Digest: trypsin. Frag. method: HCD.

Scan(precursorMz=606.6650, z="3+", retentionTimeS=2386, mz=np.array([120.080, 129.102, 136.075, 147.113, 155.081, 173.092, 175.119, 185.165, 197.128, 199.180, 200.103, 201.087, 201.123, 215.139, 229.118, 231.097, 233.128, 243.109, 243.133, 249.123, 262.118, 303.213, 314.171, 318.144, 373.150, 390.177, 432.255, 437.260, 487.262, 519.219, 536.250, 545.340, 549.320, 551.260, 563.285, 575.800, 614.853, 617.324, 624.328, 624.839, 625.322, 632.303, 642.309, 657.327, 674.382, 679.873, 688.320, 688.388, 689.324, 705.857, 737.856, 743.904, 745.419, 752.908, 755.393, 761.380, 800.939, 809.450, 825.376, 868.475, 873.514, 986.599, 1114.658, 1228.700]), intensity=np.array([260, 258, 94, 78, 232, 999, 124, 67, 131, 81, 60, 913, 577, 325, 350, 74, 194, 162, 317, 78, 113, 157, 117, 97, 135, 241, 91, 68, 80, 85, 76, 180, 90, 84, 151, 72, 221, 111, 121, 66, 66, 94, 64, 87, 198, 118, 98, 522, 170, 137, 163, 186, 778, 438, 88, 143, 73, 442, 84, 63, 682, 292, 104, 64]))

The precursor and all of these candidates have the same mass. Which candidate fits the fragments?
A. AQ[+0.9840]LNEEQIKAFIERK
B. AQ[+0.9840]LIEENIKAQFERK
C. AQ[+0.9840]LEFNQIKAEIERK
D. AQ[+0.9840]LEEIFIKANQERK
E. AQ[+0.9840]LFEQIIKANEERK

C

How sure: 99%
Peak annotations:
120.080 Imm-F
129.102 y1-H2O
147.113 y1
173.092 a2
201.087 b2
215.139 Q[+0.9840]L-CO internal
243.109 NQ internal
243.133 Q[+0.9840]L internal
262.118 FN internal
303.213 y2
314.171 b3
390.177 FNQ internal
432.255 y3
437.260 y7^2
519.219 EFNQ internal
545.340 y4
549.320 y9-NH3^2
614.853 y10^2
674.382 y5
679.873 y11-NH3^2
688.388 y11^2
743.904 y12-H2O^2
745.419 y6
752.908 y12^2
800.939 y13-NH3^2
809.450 y13^2
873.514 y7
986.599 y8
1114.658 y9
1228.700 y10